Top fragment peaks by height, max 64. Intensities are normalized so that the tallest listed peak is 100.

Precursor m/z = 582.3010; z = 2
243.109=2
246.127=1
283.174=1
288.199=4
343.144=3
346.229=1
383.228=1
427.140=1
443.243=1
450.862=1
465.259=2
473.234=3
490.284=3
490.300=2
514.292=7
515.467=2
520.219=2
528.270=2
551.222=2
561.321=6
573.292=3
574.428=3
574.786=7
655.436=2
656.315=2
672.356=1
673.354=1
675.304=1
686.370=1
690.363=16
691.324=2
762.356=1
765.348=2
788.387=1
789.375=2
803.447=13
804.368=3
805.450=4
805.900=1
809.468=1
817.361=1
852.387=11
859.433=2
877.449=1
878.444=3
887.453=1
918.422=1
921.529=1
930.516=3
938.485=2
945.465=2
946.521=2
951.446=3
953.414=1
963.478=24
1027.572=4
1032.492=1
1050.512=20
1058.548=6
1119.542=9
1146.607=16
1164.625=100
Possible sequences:
1. ISC(cam)LEAEK(hib)K | 0.85
2. other | 0.15
Mods: carbamidomethylation on C3 and hydroxyisobutyrylation on K8 | Formula: C49H86N12O18S | Monoisotopic mass: 1162.5904 Da | Mass error: -2.5 ppm | Taxon: Mus musculus
Fragment assignments:
963.478	y7
1050.512	y8
690.363	y5
803.447	y6
561.321	y4
573.292	prec-H2O^2
473.234	y7-H2O^2
343.144	b3-H2O
490.284	y3
945.465	y7-H2O
1032.492	y8-H2O
672.356	y5-H2O

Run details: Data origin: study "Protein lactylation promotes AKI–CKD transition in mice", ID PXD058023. The sample was sourced from Mus musculus. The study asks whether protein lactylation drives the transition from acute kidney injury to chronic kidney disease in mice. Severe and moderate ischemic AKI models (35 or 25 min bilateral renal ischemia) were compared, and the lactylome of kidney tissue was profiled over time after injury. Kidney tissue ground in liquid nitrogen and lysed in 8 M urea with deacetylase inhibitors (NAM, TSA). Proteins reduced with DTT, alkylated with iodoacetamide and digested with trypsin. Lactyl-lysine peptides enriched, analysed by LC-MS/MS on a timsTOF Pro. Proteins were digested with trypsin. Recorded on timsTOF Pro. The peak lists were processed by MaxQuant, which moves fragments of known charge to their 1+ m/z.